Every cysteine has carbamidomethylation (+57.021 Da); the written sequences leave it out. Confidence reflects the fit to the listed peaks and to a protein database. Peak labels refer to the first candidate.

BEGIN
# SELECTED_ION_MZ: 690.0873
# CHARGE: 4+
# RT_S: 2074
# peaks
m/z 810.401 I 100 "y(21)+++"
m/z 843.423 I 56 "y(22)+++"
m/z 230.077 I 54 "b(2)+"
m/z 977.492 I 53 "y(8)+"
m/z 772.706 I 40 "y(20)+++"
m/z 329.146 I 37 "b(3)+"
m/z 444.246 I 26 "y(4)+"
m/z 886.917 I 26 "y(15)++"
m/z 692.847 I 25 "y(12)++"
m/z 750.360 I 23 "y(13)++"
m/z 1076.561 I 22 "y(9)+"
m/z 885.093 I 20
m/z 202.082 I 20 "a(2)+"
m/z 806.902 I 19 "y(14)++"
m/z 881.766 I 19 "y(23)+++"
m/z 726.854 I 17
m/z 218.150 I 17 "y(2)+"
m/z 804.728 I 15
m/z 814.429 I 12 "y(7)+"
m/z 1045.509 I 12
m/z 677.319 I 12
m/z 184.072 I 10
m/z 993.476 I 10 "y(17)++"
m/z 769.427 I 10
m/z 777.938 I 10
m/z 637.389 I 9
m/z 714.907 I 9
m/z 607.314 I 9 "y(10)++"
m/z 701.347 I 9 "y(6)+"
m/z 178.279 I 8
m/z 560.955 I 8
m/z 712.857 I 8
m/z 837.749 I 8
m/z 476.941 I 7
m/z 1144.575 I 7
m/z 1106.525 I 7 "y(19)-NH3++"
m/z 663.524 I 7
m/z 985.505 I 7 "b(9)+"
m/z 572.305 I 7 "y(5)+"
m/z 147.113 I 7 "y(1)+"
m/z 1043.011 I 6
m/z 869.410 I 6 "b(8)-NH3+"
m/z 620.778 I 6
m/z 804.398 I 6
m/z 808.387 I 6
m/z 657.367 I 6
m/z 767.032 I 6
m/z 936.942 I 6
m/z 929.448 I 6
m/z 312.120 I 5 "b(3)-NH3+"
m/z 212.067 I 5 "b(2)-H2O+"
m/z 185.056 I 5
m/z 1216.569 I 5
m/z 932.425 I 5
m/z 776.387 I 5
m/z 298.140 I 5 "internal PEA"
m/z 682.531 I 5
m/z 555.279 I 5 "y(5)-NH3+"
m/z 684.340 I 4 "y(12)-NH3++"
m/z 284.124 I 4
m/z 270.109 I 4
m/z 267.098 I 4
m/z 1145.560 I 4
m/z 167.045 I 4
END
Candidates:
1. NDVLSRSNVCIN[Deamidated]GNHVYLEQPEAK | 0.98
Elemental formula: C116H185N35O41S; Error: +0.5 ppm; Bond coverage: 18 of 23; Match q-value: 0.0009; Precursor neutral mass: 2756.320 Da; Residues whose order the peaks leave open: S5-S7, N8-V9, G13-N14, P21-E22

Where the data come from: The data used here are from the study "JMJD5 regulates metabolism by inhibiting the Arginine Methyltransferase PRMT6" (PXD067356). Species in the dataset: Homo sapiens and Mus musculus. Protein cleavage by trypsin. These are HCD spectra acquired on Orbitrap Fusion Lumos.